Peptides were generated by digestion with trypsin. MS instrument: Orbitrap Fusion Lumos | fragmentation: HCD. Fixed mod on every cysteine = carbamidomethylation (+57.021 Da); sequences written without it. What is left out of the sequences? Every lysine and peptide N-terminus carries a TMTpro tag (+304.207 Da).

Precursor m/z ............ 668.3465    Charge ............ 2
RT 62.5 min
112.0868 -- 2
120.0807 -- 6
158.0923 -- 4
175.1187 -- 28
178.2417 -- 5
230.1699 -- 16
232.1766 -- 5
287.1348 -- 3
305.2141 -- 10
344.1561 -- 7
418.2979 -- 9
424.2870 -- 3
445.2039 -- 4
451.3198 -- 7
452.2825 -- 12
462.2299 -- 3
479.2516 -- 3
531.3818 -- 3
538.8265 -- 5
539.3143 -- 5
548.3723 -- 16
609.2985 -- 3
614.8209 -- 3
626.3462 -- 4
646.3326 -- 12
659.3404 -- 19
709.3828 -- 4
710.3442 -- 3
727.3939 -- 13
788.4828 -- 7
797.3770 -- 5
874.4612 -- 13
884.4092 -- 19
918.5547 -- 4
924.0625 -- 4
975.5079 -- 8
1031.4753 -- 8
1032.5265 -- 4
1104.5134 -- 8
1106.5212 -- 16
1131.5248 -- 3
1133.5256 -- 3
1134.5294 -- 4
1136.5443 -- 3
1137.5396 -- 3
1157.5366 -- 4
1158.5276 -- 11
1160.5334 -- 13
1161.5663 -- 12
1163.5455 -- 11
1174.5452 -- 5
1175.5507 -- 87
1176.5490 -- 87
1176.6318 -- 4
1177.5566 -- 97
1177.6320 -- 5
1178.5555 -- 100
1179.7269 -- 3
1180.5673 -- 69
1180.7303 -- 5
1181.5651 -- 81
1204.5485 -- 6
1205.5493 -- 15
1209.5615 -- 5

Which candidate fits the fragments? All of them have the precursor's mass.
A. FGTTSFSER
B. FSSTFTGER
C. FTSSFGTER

Answer: B
Count the b and y ions that match: 5 for A, 14 for B and 9 for C.

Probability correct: 99%
Assigned peaks: imm. R-NH3 at 112.0868; imm. F at 120.0807; y1-NH3 at 158.0923; y1 at 175.1187; y2-NH3 at 287.1348; tag ion at 305.2141; y3-NH3 at 344.1561; a1 at 424.2870; y4-NH3 at 445.2039; b1 at 452.2825; y4 at 462.2299; b2 at 539.3143; y5 at 609.2985; b3 at 626.3462; prec-H2O 2+ at 659.3404; b4-H2O at 709.3828; y6 at 710.3442; b4 at 727.3939; y7 at 797.3770; b5 at 874.4612; y8 at 884.4092; b6 at 975.5079; b7 at 1032.5265; b8 at 1161.5663